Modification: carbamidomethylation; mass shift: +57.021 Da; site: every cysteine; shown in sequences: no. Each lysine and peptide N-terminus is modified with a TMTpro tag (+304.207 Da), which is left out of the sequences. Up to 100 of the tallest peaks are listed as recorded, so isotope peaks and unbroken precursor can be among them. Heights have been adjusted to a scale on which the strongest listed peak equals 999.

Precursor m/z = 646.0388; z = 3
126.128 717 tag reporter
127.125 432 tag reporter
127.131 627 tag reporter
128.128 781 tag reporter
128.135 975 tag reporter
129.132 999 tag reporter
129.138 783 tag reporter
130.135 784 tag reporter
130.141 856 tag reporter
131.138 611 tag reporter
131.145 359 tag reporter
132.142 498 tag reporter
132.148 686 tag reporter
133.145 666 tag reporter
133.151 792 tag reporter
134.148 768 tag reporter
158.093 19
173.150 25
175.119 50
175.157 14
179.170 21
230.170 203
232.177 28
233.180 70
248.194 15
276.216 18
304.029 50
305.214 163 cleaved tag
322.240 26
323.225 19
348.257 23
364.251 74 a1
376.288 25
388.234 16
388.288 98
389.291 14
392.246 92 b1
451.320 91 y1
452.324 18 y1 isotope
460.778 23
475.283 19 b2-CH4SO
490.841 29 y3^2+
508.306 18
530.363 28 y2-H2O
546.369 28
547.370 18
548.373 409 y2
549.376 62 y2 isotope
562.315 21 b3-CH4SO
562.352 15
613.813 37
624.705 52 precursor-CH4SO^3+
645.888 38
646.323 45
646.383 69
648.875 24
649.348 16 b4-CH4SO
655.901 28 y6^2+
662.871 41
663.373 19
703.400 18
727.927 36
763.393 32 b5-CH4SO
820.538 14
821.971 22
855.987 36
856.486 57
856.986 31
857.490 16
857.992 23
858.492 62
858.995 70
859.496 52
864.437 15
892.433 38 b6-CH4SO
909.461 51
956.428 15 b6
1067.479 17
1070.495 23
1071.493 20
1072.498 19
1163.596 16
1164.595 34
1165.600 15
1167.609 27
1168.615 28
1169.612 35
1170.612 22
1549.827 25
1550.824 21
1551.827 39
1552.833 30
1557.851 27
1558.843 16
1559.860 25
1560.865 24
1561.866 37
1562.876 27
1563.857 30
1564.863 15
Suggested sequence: SM[Oxidation]SSNEKPK (confidence 0.99)
Mods: oxidation on M2
Formula: C64[13C]21H145N15[15N]6O26S
Bond coverage: 5 of 8
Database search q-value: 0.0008
Neutral mass: 1935.095 Da
Order not fixed by the main ion series: M2-S3, S4-E6

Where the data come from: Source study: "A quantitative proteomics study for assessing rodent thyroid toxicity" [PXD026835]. Sample organism: Rattus norvegicus. Experimental condition: strain: Wistar (RjHan:WI), male; material: liver; fraction: 1. Protein digestion was performed with trypsin. Peptides were fragmented with HCD and the spectra were recorded on Q Exactive HF.